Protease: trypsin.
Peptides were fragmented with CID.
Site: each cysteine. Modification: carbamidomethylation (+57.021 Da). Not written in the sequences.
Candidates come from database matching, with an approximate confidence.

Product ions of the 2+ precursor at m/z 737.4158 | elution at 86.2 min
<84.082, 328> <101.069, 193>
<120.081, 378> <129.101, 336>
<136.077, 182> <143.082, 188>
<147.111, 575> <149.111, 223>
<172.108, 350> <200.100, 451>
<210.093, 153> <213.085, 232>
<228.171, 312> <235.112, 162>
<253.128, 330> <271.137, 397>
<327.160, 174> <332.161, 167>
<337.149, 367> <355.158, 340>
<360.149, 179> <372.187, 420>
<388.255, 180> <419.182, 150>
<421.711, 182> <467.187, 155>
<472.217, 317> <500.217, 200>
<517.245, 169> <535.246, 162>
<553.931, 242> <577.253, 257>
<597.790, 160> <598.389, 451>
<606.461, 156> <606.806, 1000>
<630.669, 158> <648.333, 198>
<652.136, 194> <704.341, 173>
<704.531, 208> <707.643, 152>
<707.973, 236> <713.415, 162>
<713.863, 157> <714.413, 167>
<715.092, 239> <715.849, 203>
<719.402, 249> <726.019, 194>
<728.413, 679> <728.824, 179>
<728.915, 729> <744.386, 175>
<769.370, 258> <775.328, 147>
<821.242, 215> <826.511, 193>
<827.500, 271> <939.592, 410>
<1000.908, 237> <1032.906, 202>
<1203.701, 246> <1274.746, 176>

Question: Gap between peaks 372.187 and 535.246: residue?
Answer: The spacing of 163.059 matches tyrosine (Y), whose residue mass is 163.063.

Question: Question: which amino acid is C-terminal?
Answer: K, lysine.

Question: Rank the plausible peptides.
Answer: QAATYILDPLQIK [0.99]

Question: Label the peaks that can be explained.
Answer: y1 147.111, y3 388.255, y5 598.389, y6 713.415, y7 826.511, y8 939.592, y10 1203.701, y11 1274.746, b2 200.100, b3 271.137, b4 372.187, b5 535.246, b6 648.333, y1-18 129.101, b3-18 253.128, b4-17 355.158, b5-18 517.245, b7-17 744.386, a1 101.069, a2 172.108, prec-18^2 728.413, prec-17^2 728.915, int AA 143.082, int DP 213.085, Y immonium 136.077

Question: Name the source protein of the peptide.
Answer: DUF4872 domain-containing protein (HFX_6060, I3RAC7), residues 192 to 204.